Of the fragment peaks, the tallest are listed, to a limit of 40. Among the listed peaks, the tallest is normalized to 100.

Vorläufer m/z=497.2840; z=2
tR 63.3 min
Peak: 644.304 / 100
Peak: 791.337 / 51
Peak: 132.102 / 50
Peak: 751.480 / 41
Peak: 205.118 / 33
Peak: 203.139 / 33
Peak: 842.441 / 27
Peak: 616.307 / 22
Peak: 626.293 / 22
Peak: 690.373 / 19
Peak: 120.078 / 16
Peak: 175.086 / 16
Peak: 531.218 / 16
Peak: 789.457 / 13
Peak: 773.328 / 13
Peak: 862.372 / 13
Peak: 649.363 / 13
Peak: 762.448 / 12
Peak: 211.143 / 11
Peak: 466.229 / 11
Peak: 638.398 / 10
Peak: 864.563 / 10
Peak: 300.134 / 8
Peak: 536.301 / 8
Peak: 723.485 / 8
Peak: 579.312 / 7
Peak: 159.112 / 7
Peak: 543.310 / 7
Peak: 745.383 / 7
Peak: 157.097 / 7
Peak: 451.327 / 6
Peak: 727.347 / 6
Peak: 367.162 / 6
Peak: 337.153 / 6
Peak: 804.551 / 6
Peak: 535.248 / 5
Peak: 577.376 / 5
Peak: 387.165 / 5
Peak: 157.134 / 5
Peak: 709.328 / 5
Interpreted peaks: 205.118 is y2; 211.143 is b2; 536.301 is b5; 690.373 is b7; 789.457 is b8
Match: LPIPDPGVSV
Assignment confidence: 0.90
Alternatives: n/a
Precursor mass error: -0.8 ppm; Bond coverage: 4 of 9; Protein's organism: Homo sapiens; Neutral mass: 992.553 Da; Order not shown by the fragments: L1-P2, I3-D5, P6-G7, S9-V10

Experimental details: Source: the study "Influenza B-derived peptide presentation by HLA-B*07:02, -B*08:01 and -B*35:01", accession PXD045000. Source organism: Homo sapiens. Sample details: strain: C1R.B*07:02; material: B-lymphoblastoid cells; genotype: transfected with HLA-B*07:02; treatment: uninfected; extract: HLA class I peptides immunopurified with W6/32 antibody; fraction: pool 1. Take into account that no protease digestion was applied to these peptides. Tandem mass spectra were obtained on Q Exactive.